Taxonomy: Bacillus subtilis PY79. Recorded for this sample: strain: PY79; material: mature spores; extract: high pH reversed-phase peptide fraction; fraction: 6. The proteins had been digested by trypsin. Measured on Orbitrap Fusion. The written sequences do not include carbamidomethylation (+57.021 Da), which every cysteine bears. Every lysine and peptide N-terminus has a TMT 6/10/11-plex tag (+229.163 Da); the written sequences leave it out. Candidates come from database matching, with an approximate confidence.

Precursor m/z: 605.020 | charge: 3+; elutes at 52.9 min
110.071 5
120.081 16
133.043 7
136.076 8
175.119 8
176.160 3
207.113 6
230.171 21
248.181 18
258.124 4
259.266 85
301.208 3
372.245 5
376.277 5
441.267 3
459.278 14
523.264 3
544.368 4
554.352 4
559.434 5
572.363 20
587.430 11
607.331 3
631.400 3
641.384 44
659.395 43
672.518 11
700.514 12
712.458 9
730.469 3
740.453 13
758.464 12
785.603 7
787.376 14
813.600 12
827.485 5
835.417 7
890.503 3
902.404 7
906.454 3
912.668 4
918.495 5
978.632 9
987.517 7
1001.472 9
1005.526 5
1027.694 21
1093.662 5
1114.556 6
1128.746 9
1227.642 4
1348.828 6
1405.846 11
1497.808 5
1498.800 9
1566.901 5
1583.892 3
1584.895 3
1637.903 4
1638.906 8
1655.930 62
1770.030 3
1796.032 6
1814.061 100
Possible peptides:
  NFQTDAVLYKR | 0.90
Molecular formula: C77[13C]8H135N19[15N]2O22; Calculated mass: 1812.0300 Da; Cleavages seen: 5 of 10; Protein: Cytochrome c biogenesis protein ResB (resB, P35161); Taxon: Bacillus subtilis; Observed mass: 1812.038 Da
Fragment matches: 175.12 -> y1, 978.63 -> y6, 1093.66 -> y7, 835.42 -> b5, 906.45 -> b6, 1005.53 -> b7, 987.52 -> b7-H2O, 120.08 -> immonium F, 136.08 -> immonium Y, 230.17 -> tag ion